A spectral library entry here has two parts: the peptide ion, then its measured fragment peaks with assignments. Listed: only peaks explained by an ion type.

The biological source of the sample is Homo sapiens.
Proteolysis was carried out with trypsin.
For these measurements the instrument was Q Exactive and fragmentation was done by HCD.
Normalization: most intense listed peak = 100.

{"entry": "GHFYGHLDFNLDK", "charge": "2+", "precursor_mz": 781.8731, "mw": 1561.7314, "mz": [110.0714, 120.0807, 129.1021, 130.0861, 136.0755, 147.1125, 167.0925, 195.0874, 262.1393, 285.1342, 324.1447, 342.1554, 375.2233, 464.2084, 477.2241, 489.2656, 490.2288, 505.2183, 537.7423, 562.2391, 594.7627, 636.3334, 671.3018, 684.8312, 699.2987, 751.3600, 753.3594, 784.3856, 812.3817, 864.4438, 927.4072, 1001.5031, 1058.5249, 1074.4756, 1188.5184, 1204.5591, 1221.5874, 1301.6069, 1351.6367, 1368.6553, 1416.6283], "relInt": [16, 4, 13, 10, 3, 14, 23, 100, 19, 3, 8, 51, 8, 7, 6, 7, 4, 9, 3, 5, 11, 15, 5, 7, 9, 15, 3, 3, 7, 14, 10, 11, 27, 4, 10, 4, 29, 5, 4, 27, 5], "label": ["immonium H", "immonium F", "y1-H2O", "y1-NH3", "immonium Y", "y1", "a2", "b2", "y2", "HF internal", "b3-H2O", "b3", "y3", "b8++", "a4", "y4", "LDFN internal", "b4", "b9++", "b5", "b10++", "y5", "a6", "y11++", "b6", "y6", "y12++", "a7", "b7", "y7", "b8", "y8", "y9", "b9", "b10", "y10-NH3", "y10", "b11", "y11-NH3", "y11", "b12"]}
Reliability: secure

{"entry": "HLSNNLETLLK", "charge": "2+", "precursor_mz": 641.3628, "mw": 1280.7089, "mz": [102.0551, 110.0714, 129.1020, 130.0860, 147.1124, 187.1436, 201.1231, 215.1389, 223.1550, 251.1498, 260.1963, 340.1791, 373.2805, 446.2197, 455.2227, 474.3274, 566.2652, 603.3676, 632.3505, 679.3499, 808.3931, 891.4294, 909.4382, 944.5350, 994.5323, 1004.5154, 1013.5611, 1022.5232, 1031.5701, 1135.6084, 1144.6554], "relInt": [10, 100, 50, 24, 39, 12, 7, 8, 83, 84, 24, 6, 6, 8, 11, 21, 14, 7, 9, 14, 18, 29, 27, 9, 7, 15, 7, 24, 90, 10, 30], "label": ["immonium E", "immonium H", "y1-H2O", "y1-NH3", "y1", "TL-CO internal", "LS internal", "TL internal", "a2", "b2", "y2", "b6++", "y3", "b8-H2O++", "b8++", "y4", "b5", "y5", "parent-H2O++", "b6", "b7", "b8-H2O", "b8", "y8", "a9", "b9-H2O", "y9-H2O", "b9", "y9", "b10", "y10"]}
Reliability: secure

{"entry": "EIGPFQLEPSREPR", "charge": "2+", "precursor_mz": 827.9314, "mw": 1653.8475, "mz": [120.0808, 175.1188, 215.1388, 243.1339, 272.1714, 373.1864, 430.2081, 526.2640, 672.3307, 678.3561, 698.3501, 706.8629, 724.3718, 741.3977, 763.4091, 818.9236, 853.4153, 914.4593, 966.4990, 983.5216, 1094.5579, 1254.6495, 1355.6968, 1365.6761, 1383.6879], "relInt": [14, 15, 15, 10, 100, 4, 4, 4, 5, 7, 6, 16, 24, 21, 26, 89, 11, 4, 9, 4, 5, 5, 19, 7, 65], "label": ["immonium F", "y1", "a2", "b2", "y2", "PFQ internal", "GPFQ internal", "b5-H2O", "b6", "y11++", "y12-NH3++", "y12++", "y6-NH3", "y6", "y13++", "parent-H2O++", "y7-NH3", "b8", "y8-NH3", "y8", "y9-NH3", "b11", "y11", "b12-H2O", "b12"]}
Reliability: secure

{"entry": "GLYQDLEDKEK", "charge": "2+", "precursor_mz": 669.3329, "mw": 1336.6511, "mz": [101.0711, 129.1021, 130.0861, 136.0755, 143.1177, 147.1126, 171.1125, 201.1232, 229.1179, 244.1290, 258.1444, 276.1551, 292.1289, 334.1757, 373.1720, 404.2498, 407.1556, 493.7433, 494.2363, 502.7489, 519.2767, 577.2662, 584.2787, 630.3082, 648.3184, 761.4016, 858.4202, 859.3978, 876.4286, 986.4821, 987.4618, 1004.4902, 1149.5415, 1167.5510], "relInt": [5, 24, 6, 100, 31, 13, 11, 3, 3, 4, 6, 6, 17, 7, 3, 12, 8, 6, 7, 4, 10, 3, 18, 3, 11, 17, 5, 3, 49, 7, 22, 20, 3, 22], "label": ["immonium Q", "y1-H2O", "y1-NH3", "immonium Y", "a2", "y1", "b2", "DL-CO internal", "DL internal", "DK internal", "y2-H2O", "y2", "YQ internal", "b3", "EDK internal", "y3", "YQD internal", "y8-H2O++", "y8-NH3++", "y8++", "y4", "b5", "y9++", "y5-H2O", "y5", "y6", "y7-H2O", "y7-NH3", "y7", "y8-H2O", "y8-NH3", "y8", "y9-H2O", "y9"]}
Reliability: secure